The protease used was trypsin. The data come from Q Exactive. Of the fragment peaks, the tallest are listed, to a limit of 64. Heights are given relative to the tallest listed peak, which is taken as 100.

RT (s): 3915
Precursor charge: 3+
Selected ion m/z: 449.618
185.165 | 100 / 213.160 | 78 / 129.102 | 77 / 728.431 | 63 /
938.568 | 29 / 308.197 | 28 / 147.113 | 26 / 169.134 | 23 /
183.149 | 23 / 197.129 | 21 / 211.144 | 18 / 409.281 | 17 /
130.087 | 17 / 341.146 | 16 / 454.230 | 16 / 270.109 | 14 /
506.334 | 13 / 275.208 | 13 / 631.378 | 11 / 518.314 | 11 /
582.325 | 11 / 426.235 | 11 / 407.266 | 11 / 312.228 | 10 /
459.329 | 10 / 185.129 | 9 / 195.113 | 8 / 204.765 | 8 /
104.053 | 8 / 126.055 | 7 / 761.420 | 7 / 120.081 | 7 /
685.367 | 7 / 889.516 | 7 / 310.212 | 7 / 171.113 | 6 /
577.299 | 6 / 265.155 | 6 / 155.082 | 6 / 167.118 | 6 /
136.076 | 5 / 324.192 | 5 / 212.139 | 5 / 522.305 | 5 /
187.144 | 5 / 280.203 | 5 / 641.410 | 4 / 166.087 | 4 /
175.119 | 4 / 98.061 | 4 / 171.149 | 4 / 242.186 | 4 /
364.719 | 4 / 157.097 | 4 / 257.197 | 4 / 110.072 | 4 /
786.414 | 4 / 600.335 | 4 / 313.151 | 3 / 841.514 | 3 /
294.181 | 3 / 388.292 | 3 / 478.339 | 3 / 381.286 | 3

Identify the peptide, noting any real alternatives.
IVVPPLPGDALKK (99%)

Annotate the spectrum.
{"147.113": "y1", "275.208": "y2", "388.292": "y3", "459.329": "y4", "631.378": "y6", "728.431": "y7", "364.719": "y7²⁺", "841.514": "y8", "938.568": "y9", "518.314": "y10²⁺", "213.160": "b2", "312.228": "b3", "409.281": "b4", "506.334": "b5", "129.102": "y1-H2O", "130.087": "y1-NH3", "257.197": "y2-H2O", "185.165": "a2", "381.286": "a4", "478.339": "a5", "155.082": "internal PG", "167.118": "internal PP-CO", "169.134": "internal VP-CO", "183.149": "internal PL-CO", "185.129": "internal AL", "195.113": "internal PP", "197.129": "internal VP", "211.144": "internal PL", "242.186": "internal LK", "270.109": "internal PGD", "294.181": "internal VPP", "308.197": "internal PPL", "341.146": "internal PGDA", "407.266": "internal VPPL", "454.230": "internal PGDAL", "577.299": "internal PPLPGD", "582.325": "internal PGDALK"}